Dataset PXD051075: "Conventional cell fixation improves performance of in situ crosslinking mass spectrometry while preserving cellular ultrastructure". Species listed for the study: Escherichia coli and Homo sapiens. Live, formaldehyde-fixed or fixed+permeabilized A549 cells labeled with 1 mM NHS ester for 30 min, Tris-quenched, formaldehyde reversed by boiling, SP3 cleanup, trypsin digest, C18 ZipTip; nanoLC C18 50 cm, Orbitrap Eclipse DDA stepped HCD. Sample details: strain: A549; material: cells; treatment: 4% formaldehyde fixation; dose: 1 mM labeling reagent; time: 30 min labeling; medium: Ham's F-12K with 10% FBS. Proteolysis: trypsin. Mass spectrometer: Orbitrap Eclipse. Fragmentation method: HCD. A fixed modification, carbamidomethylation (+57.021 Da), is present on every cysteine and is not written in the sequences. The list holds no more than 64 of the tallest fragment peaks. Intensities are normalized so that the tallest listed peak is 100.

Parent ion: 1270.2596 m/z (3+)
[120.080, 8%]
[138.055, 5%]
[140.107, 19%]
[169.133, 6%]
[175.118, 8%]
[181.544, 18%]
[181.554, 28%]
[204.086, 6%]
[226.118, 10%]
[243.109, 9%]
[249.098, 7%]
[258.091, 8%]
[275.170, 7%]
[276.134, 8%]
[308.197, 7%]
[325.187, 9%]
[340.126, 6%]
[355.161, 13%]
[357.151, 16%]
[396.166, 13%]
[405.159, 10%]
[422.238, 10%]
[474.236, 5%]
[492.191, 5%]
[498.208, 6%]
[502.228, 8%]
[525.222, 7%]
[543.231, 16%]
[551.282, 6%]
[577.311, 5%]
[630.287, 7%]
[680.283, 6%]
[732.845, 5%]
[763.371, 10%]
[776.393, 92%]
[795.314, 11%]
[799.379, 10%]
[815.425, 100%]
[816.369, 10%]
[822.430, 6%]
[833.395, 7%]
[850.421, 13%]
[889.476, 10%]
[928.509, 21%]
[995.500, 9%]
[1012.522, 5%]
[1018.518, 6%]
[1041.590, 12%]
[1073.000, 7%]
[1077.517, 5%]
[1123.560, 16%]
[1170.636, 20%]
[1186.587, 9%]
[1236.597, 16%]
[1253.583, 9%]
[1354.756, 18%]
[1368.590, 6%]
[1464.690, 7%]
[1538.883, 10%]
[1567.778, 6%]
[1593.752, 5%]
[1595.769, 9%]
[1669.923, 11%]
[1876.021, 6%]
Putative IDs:
1) QNNWPPLPSFCPVQPCFFQDISMEIPQEFQK, good, 90%
Mods: only the fixed ones
Precursor error: +1.2 ppm
Matched intensity: 40%
Cleavages seen: 12 of 30
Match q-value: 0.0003
From protein: Secretory carrier-associated membrane protein 3 (SCAMP3, O14828)
Observed mass: 3807.757 Da
Order taken from the database: Q1-N2, P5-L7, P8-Q19, D20-I21, S22-M23, P26-Q27, Q30-K31
Explained peaks: 120.080: imm F; 243.109: b2; 275.170: y2; 308.197: int(PPL); 325.187: int(PVQ); 340.126: b3-NH3; 355.161: int(PQE); 357.151: b3; 405.159: int(FCP); 422.238: y3; 492.191: int(PSFC); 502.228: int(PQEF); 525.222: b4-H2O; 543.231: b4; 551.282: y4; 630.287: int(PQEFQ); 680.283: int(PCFFQ); 776.393: y6; 795.314: int(PCFFQD); 822.430: a7; 833.395: b7-NH3; 850.421: b7; 889.476: y7; 1018.518: y8; 1236.597: y10; 1464.690: y12